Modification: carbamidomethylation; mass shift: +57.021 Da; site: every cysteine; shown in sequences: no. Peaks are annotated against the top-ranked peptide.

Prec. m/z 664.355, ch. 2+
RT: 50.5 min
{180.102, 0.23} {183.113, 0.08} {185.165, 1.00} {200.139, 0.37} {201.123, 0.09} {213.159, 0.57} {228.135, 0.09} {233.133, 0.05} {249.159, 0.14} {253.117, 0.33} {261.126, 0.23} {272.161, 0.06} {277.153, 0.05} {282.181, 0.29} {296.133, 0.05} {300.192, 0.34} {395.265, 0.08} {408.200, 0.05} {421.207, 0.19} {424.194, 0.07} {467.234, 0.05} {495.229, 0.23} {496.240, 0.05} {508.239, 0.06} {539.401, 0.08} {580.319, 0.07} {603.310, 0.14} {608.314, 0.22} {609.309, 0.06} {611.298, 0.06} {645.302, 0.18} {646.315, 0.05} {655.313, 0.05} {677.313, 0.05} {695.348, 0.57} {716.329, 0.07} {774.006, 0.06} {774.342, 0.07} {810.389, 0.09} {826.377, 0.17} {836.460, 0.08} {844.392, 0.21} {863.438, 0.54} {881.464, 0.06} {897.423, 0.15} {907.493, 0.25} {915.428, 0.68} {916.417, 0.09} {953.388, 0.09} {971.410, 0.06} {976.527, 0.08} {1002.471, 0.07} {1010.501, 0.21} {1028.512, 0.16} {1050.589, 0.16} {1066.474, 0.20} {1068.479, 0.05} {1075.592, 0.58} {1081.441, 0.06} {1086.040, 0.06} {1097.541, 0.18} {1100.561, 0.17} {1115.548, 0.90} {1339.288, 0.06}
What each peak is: 185.165 a2; 1115.548 y11; 915.428 y9; 1075.592 b11; 213.159 b2; 300.192 b3; 253.117 y2; 282.181 b3-H2O; 907.493 b9; 844.392 y8; 1010.501 y10-H2O; 421.207 y4; 1097.541 y11-H2O; 645.302 y6; 826.377 y8-H2O; 1028.512 y10; 897.423 y9-H2O; 201.123 int LS; 183.113 int LS-H2O; 395.265 b4-H2O; 424.194 int QAHS; 716.329 y7; 508.239 y5; 272.161 int SIA; 408.200 int AQAH; 296.133 int AHS
Shortlist:
1. VLSIAQAHSPAFS, near certain
Mods: none
Formula: C60H94N16O18
Protein match: Monocyte differentiation antigen CD14 (CD14, P08571)
Protein's organism: Homo sapiens
Measured neutral mass: 1326.695 Da
Stretches of unproven order: V1-L2, P10-A11, F12-S13

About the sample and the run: organism=Homo sapiens. Sample details: material: exosomes (extracellular vesicles) from AML blasts; clinical group: acute myeloid leukemia; method: LC-MS/MS, Q Exactive. Dissociation method: HCD.